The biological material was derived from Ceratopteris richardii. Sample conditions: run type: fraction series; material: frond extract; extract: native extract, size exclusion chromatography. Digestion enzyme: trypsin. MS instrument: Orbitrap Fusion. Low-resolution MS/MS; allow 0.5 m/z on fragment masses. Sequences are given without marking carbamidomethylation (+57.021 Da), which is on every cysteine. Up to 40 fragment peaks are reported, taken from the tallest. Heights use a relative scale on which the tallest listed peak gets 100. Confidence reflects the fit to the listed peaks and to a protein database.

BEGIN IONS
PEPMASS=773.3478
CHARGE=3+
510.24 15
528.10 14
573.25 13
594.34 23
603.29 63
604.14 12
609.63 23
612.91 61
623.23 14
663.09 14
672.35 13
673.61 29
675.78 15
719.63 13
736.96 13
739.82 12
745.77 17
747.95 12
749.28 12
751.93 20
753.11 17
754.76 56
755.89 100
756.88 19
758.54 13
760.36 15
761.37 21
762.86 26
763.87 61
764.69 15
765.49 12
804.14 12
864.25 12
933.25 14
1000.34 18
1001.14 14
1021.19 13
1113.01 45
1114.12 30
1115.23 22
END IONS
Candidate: SAADSEQDPVLPSASAEGTNEDK
Assignment confidence: low
Fragment ions: 603.29: y12 2+, 754.76: b16-H2O 2+, 763.87: b16 2+, 804.14: b8, 1000.34: b10